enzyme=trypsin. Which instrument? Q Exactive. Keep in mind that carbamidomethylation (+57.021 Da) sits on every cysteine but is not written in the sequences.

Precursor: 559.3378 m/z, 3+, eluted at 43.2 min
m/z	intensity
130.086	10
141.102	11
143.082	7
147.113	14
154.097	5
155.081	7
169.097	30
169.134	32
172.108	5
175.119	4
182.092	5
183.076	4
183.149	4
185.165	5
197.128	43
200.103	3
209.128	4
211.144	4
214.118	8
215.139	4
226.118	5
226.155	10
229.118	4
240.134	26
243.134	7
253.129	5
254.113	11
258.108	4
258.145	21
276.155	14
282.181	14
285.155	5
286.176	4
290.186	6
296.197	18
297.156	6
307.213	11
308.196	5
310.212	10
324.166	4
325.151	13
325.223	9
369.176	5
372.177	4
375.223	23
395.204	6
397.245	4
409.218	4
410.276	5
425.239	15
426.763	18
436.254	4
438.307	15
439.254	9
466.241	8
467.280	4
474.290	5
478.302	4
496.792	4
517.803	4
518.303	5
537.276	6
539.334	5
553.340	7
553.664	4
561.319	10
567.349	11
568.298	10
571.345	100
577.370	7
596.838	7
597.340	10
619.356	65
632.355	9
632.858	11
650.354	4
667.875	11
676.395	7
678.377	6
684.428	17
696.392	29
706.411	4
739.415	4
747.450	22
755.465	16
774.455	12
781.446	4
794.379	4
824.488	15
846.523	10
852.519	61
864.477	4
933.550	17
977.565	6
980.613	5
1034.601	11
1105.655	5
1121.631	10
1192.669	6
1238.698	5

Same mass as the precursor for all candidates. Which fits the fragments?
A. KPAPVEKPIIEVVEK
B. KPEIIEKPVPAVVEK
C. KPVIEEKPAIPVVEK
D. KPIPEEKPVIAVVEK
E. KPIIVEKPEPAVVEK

Answer: C
Matched b and y ions: 6 for A, 6 for B, 23 for C, 6 for D and 6 for E.

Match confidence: 99%
Interpreted peaks:
- 571.345: y5
- 852.519: y8
- 197.128: internal PV
- 169.134: internal PV-CO
- 169.097: internal PA
- 696.392: b6
- 375.223: y3
- 258.145: y2-H2O
- 296.197: internal PVV
- 426.763: y8^2
- 684.428: y6
- 755.465: y7
- 824.488: b7
- 425.239: internal PVVE
- 438.307: b4
- 282.181: internal PAI
- 276.155: y2
- 147.113: y1
- 774.455: y14^2
- 307.213: b3-H2O
- 567.349: b5
- 667.875: y12-NH3^2
- 141.102: internal PA-CO
- 130.086: y1-NH3
- 310.212: internal PVI
- 568.298: internal PVIEE
- 226.155: b2
- 439.254: internal PVIE
- 325.223: b3
- 553.340: b10^2
- 243.134: internal IE
- 577.370: internal PAIPVV
- 676.395: y12^2
- 678.377: b6-H2O
- 1238.698: y11
- 308.196: b3-NH3
- 980.613: y9
- 1105.655: b10
- 410.276: internal KPAI
- 474.290: y4
- 286.176: y5^2
- 553.664: p-NH3^3
- 215.139: internal IE-CO
- 209.128: b2-NH3
- 211.144: b4-NH3^2
- 229.118: internal VE
- 478.302: internal PAIPV
- 496.792: b9^2
- 372.177: internal IEE
Likely interfering peptide: QAAAAAASTSVKPIFSR/3 at m/z 559.31, with y1 175.119, b2 200.103, y3 409.218, y5 619.356, y6 747.450, y7 846.523, y8 933.550, y9 1034.601, y10 1121.631, y11 1192.669